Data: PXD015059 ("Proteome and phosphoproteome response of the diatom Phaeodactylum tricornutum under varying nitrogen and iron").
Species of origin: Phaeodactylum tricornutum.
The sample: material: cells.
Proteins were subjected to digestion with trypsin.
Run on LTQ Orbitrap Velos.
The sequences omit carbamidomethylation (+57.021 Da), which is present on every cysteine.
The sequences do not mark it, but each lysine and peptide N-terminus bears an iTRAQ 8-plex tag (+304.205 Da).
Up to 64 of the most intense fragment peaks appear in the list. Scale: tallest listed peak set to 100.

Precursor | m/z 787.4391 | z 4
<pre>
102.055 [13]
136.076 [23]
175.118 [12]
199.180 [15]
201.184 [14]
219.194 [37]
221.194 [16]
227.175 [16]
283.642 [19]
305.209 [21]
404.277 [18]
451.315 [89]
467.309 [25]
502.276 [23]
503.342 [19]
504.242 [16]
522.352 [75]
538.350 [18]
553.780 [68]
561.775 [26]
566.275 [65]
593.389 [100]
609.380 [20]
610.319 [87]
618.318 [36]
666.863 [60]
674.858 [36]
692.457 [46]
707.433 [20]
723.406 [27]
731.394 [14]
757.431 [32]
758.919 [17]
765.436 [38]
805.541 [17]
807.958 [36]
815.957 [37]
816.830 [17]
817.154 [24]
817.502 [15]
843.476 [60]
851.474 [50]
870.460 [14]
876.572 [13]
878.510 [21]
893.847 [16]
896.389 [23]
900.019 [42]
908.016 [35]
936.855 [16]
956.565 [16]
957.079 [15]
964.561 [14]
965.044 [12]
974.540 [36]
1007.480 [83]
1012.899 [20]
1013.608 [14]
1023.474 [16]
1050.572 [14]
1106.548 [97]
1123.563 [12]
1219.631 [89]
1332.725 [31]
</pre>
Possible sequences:
1) ETEDLDVIIIATGSEVQH[+15.9949]ALVAAK	leaning
Observed mass: 3145.727 Da
Fragment ions:
102.055 → E immonium
305.209 → tag ion
451.315 → y1
522.352 → y2
593.389 → y3
692.457 → y4
765.436 → y12²⁺
805.541 → y5
815.957 → y13²⁺
851.474 → y14²⁺
876.572 → y6
908.016 → y15²⁺
964.561 → y16²⁺
1007.480 → b6
1106.548 → b7
1219.631 → b8
1332.725 → b9